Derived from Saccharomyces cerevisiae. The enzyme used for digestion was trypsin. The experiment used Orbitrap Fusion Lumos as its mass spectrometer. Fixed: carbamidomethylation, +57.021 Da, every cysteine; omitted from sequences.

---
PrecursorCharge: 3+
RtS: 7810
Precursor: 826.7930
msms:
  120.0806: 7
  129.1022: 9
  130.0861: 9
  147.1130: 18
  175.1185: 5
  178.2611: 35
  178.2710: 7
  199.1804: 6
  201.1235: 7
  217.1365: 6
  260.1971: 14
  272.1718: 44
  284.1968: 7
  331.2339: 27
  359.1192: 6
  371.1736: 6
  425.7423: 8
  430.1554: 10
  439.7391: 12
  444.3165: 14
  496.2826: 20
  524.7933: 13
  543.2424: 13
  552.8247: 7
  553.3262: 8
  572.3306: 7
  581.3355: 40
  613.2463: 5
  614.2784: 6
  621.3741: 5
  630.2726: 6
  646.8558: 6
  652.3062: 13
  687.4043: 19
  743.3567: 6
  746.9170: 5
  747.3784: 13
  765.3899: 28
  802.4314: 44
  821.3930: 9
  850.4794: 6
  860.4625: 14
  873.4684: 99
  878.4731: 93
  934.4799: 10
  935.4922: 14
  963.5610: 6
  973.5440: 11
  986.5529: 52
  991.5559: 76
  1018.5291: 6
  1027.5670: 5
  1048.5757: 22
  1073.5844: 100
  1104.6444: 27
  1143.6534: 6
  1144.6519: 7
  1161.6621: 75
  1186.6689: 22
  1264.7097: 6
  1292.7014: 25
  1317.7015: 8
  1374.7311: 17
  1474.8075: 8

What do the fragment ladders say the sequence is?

For the precursor at m/z 826.7930 in charge state 3+, the neutral mass is 2477.357 Da.

From the C-terminus, the y series, with water plus one proton (19.018) as its origin:
y1 147.1130: +128.0952 = K
y2 260.1971: +113.0841 = L/I
y3 331.2339: +71.0368 = A
y4 444.3165: +113.0826 = L/I
y6 687.4043: +243.0878 = possibly D + Q, or E + N, or G + W
y7 802.4314: +115.0271 = D
y8 873.4684: +71.0370 = A
y9 986.5529: +113.0845 = L/I
y10 1073.5844: +87.0315 = S
y11 1186.6689: +113.0845 = L/I
y12 1317.7015: +131.0326 = M
y13 1374.7311: +57.0296 = G
From: last y ion; to: whole peptide (MH+); difference: 1103.63 = a gap, not read here

Starting from a proton (1.007), the b series reads from the N-terminus:
b 652.3062: +651.2989 = a gap, not read here
b 765.3899: +113.0837 = L/I
b 878.4731: +113.0832 = L/I
b 991.5559: +113.0828 = L/I
b 1104.6444: +113.0885 = L/I
b 1161.6621: +57.0177 = G
b 1292.7014: +131.0393 = M

Partial sequence: <651.2989>LLLLGMLSLAD<243.0878>LALK. L = Leu or Ile.

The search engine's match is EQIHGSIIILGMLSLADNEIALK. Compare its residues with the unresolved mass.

651.2989: EQIHGS, 651.298 by calculation
243.0878: NE, 243.086 by calculation
The peptide's calculated mass is 2477.356 Da.

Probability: 99%
Interpreted peaks:
129.1022,y1-H2O
130.0861,y1-NH3
147.1130,y1
201.1235,int. SI
260.1971,y2
284.1968,int. ILG
331.2339,y3
359.1192,int. DNE
430.1554,int. ADNE
439.7391,b8++
444.3165,y4
496.2826,b9++
552.8247,b10++
553.3262,b10++ 13C
572.3306,b11-H2O++
581.3355,b11++
646.8558,b12++
652.3062,b6
687.4043,y6
746.9170,b14++
747.3784,b7-H2O
765.3899,b7
802.4314,y7
850.4794,a8
860.4625,b8-H2O
873.4684,y8
878.4731,b8
963.5610,a9
973.5440,b9-H2O
986.5529,y9
991.5559,b9
1073.5844,y10
1104.6444,b10
1143.6534,b11-H2O
1144.6519,b11-H2O 13C
1161.6621,b11
1186.6689,y11
1264.7097,a12
1292.7014,b12
1317.7015,y12
1374.7311,y13
1474.8075,b14-H2O